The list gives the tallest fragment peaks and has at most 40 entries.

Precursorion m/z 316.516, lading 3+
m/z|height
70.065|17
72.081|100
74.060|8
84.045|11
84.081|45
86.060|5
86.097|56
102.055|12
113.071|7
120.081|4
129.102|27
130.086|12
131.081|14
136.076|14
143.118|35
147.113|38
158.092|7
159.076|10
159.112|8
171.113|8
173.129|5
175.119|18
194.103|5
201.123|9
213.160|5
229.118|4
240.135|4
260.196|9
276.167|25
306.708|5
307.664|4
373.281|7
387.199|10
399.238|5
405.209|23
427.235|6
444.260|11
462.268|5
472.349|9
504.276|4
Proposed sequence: KFPAVETR 99%
Modifications: none | Chemical formula: C43H70N12O12 | Intensity explained: 50% | Bond coverage: 4 of 7 | Measured neutral mass: 946.526 Da
Fragment annotation: y1 175.119, y3 405.209, y4 504.276, b2 276.167, b4 444.260, y1-17 158.092, y3-18 387.199, y3-18^2+ 194.103, b4-17 427.235, imm. P 70.065, imm. V 72.081, imm. T 74.060, imm. E-18 84.045, imm. K-17 84.081, imm. E 102.055, imm. F 120.081

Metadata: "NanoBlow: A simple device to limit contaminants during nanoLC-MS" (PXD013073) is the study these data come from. Material from Mus musculus was analysed. The sample: material: brain tryptic digest; dose: 100 ng peptide injected. Digestion enzyme: trypsin. Fragmentation: HCD; instrument: Q Exactive.